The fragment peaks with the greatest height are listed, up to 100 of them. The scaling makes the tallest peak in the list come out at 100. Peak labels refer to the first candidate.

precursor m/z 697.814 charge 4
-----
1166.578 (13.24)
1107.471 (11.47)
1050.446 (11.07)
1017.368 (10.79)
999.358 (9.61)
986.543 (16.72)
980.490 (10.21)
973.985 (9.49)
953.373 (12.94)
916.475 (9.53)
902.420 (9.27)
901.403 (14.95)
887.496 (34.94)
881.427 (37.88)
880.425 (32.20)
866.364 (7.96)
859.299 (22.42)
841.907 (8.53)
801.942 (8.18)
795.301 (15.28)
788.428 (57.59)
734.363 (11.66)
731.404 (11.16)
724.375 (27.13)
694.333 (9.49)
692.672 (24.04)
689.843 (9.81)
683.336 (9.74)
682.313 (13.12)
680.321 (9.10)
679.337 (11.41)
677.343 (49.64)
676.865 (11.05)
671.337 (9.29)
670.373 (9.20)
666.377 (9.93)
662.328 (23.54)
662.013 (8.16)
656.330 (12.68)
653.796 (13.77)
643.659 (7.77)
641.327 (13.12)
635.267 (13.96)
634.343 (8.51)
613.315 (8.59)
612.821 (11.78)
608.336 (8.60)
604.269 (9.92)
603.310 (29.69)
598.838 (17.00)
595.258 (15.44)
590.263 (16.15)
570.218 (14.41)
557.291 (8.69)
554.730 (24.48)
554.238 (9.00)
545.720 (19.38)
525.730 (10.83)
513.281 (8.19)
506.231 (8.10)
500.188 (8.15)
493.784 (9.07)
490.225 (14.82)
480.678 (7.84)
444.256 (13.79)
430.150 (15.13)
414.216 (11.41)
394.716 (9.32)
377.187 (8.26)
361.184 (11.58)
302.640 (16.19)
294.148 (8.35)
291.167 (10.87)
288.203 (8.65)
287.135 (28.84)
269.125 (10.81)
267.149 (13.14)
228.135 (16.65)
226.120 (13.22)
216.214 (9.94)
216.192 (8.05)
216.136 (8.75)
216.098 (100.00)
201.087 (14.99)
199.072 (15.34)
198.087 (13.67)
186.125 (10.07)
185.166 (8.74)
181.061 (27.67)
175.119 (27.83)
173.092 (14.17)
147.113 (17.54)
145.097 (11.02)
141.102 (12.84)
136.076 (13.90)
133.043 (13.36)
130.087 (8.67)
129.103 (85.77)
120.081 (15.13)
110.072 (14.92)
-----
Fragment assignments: 110.072 is H immonium, 129.103 is y1-H2O, 130.087 is y1-NH3, 133.043 is C(cam) immonium, 136.076 is Y immonium, 147.113 is y1, 198.087 is b2-H2O, 199.072 is b2-NH3, 216.098 is b2, 269.125 is b3-H2O, 287.135 is b3, 294.148 is y2, 377.187 is y3-CH4SO, 414.216 is int(HYL), 430.150 is y6(2+), 480.678 is y7(2+), 506.231 is y4-CH4SO, 635.267 is y5-CH4SO, 795.301 is y6-CH4SO, 841.907 is b16-H2O(2+), 859.299 is y6, 953.373 is y8-CH4SO, 999.358 is y8-H2O, 1017.368 is y8
Top hit: SQAETGEIKGHYLNATAGTC(cam)EEM(ox)M(ox)K (prob. 90%)
Modifications: carbamidomethylation on C20, oxidation on M23 and oxidation on M24
Explained intensity: 30%
Backbone bonds with an ion: 7 of 24

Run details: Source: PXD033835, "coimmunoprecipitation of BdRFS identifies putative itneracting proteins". Origin (species): Brachypodium distachyon. Conditions of this sample: material: leaf; health: healthy; extract: co-immunoprecipitation eluate, in-gel trypsin digest. enzyme=trypsin. Instrument and fragmentation method: Q Exactive HF, HCD.